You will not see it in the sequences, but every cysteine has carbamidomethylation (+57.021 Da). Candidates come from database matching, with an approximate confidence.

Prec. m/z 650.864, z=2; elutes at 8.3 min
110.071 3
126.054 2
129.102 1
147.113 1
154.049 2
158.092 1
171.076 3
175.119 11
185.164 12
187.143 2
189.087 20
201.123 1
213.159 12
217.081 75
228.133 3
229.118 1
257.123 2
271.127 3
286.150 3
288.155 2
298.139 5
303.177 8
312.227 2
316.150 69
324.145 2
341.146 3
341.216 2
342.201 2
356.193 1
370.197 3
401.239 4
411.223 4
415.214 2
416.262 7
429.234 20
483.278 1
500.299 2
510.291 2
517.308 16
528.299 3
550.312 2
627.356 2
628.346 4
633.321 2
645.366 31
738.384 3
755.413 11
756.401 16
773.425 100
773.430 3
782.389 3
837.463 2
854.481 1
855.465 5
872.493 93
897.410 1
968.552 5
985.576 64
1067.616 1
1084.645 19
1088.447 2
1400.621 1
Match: SEVLVQQTLQR (secure)
Modified residues: none | Molecular formula: C55H97N17O19 | Cleavages seen: 9 of 10 | Stretches of unproven order: S1-E2
Explained peaks: y1-NH3+ at 158.092, y1+ at 175.119, internal-VL-CO at 185.164, a2+ at 189.087, internal-EV-CO at 201.123, internal-VL at 213.159, b2+ at 217.081, internal-VQ at 228.133, internal-EV at 229.118, internal-QQ at 257.123, y2-NH3+ at 286.150, a3+ at 288.155, b3-H2O+ at 298.139, y2+ at 303.177, internal-VLV at 312.227, b3+ at 316.150, internal-LVQ at 341.216, internal-EVL at 342.201, internal-VQQ at 356.193, a4+ at 401.239, b4-H2O+ at 411.223, y3+ at 416.262, b4+ at 429.234, b5-H2O+ at 510.291, y4+ at 517.308, b5+ at 528.299, y5-H2O+ at 627.356, y5-NH3+ at 628.346, y5+ at 645.366, y6-H2O+ at 755.413, y6-NH3+ at 756.401, y6+ at 773.425, y7-H2O+ at 854.481, y7-NH3+ at 855.465, y7+ at 872.493, y8-NH3+ at 968.552, y8+ at 985.576, y9-NH3+ at 1067.616, y9+ at 1084.645

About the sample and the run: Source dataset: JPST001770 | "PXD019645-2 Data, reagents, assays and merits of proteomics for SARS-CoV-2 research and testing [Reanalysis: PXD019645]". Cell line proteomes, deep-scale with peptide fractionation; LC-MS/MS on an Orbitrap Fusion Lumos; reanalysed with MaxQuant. Protease used: trypsin. Which instrument? Orbitrap Fusion Lumos.